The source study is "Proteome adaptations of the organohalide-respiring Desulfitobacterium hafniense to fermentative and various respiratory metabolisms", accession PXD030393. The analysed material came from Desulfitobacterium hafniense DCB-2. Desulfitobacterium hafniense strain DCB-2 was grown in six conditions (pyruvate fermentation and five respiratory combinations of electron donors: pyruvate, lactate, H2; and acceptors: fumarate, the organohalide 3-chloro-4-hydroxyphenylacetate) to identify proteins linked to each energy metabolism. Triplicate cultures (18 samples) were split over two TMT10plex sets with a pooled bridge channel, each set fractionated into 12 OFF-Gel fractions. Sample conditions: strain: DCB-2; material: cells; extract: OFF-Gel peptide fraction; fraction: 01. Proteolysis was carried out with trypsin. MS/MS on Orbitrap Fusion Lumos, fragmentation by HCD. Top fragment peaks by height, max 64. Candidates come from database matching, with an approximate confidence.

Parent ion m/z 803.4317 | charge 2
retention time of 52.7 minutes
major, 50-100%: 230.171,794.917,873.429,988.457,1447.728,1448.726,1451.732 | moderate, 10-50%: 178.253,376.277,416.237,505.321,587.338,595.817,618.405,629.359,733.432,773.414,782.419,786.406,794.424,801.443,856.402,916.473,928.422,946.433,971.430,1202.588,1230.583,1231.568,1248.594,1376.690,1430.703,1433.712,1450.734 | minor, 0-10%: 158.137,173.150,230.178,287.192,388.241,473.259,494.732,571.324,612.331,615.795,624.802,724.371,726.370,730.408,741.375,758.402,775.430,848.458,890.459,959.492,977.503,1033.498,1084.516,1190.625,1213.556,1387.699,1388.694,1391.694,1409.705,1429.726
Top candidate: (tmt)-GEGREDDIEK(tmt)
Confidence: confident, 99%
Formula: C61[13C]8H114N16[15N]2O25 | Bond coverage: 9 of 9 | From protein: NADH dehydrogenase (Quinone) (Dhaf_1397, B8FNS8) | Residues: 478-487 | Taxon: Desulfitobacterium hafniense | Precursor neutral mass: 1604.849 Da | Order not shown by the fragments: none
Assigned peaks:
* 230.171 = cleaved tag
* 287.192 = b1
* 376.277 = y1
* 388.241 = a2
* 416.237 = b2
* 473.259 = b3
* 494.732 = b7 2+
* 505.321 = y2
* 595.817 = y8 2+
* 612.331 = b4-NH3
* 615.795 = b9 2+
* 618.405 = y3
* 629.359 = b4
* 730.408 = a5
* 733.432 = y4
* 741.375 = b5-NH3
* 758.402 = b5
* 794.424 = prec-H2O 2+
* 794.917 = prec-NH3 2+
* 848.458 = y5
* 856.402 = b6-NH3
* 873.429 = b6
* 959.492 = y6-H2O
* 971.430 = b7-NH3
* 977.503 = y6
* 988.457 = b7
* 1084.516 = b8-NH3
* 1190.625 = y8
* 1202.588 = a9
* 1213.556 = b9-NH3
* 1230.583 = b9